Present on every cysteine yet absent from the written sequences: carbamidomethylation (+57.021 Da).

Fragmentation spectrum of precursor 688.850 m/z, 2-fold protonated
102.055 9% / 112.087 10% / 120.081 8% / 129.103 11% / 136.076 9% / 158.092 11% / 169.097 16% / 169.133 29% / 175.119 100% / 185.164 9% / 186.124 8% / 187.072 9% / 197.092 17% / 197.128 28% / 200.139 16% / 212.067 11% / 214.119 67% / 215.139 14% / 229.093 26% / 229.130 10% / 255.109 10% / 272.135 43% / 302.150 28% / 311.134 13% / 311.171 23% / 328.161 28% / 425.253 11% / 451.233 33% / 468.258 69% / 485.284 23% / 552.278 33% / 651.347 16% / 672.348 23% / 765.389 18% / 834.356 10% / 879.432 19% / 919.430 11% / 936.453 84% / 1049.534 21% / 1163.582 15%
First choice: VNNLGNNVTFER (0.99)
Modified residues: none | Formula: C58H93N19O20 | Bond coverage: 9 of 11 | Source protein: Large ribosomal subunit protein eL22 (RpL22, P50887) | Protein positions: 225-236 | Measured neutral mass: 1375.685 Da | Order taken from the database: V1-N2, F10-E11
Peak labels: E immonium at 102.055; R-NH3 immonium at 112.087; F immonium at 120.081; y1-NH3 at 158.092; y1 at 175.119; a2 at 186.124; b2-NH3 at 197.092; b2 at 214.119; internal-NN at 229.093; b3-NH3 at 311.134; b3 at 328.161; y3 at 451.233; y4 at 552.278; y5 at 651.347; y6 at 765.389; y7 at 879.432; y8-NH3 at 919.430; y8 at 936.453; y9 at 1049.534; y10 at 1163.582

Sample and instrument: In terms of species, the sample is from Drosophila melanogaster. Sample conditions: extract: affinity pull-down. enzyme=trypsin. Tandem mass spectra were obtained on Q Exactive by means of HCD fragmentation.